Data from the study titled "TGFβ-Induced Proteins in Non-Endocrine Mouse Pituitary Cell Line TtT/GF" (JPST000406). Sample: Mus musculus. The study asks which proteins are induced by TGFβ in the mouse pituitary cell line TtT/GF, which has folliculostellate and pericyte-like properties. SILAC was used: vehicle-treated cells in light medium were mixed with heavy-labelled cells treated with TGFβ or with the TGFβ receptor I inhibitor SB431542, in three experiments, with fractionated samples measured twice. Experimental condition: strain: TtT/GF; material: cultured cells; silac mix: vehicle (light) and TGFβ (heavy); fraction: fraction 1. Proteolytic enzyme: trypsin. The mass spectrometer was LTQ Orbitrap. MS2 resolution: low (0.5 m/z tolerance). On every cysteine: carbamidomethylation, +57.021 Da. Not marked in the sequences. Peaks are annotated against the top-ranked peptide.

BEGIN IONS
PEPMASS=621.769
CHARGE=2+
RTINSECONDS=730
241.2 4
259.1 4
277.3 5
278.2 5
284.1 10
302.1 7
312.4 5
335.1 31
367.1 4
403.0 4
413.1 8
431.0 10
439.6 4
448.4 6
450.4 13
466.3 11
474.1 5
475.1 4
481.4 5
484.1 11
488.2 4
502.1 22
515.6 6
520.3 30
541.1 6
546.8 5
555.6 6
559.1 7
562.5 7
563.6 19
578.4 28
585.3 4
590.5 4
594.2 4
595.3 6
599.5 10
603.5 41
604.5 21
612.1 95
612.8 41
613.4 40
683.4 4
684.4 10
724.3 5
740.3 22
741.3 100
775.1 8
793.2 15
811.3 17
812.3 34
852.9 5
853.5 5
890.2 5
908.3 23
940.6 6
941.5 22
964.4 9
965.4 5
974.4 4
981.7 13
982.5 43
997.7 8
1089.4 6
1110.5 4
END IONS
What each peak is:
- 335.1: y3+
- 450.4: y4+
- 684.4: y6+
- 741.3: y7+
- 812.3: y8+
- 941.5: y9+
- 302.1: b3+
- 431.0: b4+
- 502.1: b5+
- 559.1: b6+
- 793.2: b8+
- 908.3: b9+
- 595.3: y5-H2O+
- 724.3: y7-NH3+
- 1110.5: y11-NH3+
- 284.1: b3-H2O+
- 413.1: b4-H2O+
- 484.1: b5-H2O+
- 541.1: b6-H2O+
- 775.1: b8-H2O+
- 890.2: b9-H2O+
- 403.0: a4+
- 474.1: a5+
- 612.8: p-H2O++
ID: DGEEAGAYDGPR(+6.02)
Conf.: 99%
Calculated mass: 1241.5256 Da
Explained intensity: 44%
Bonds covered: 6 of 11
Protein match: Protein disulfide-isomerase A3 (Pdia3, P27773)
Position in protein: 108-119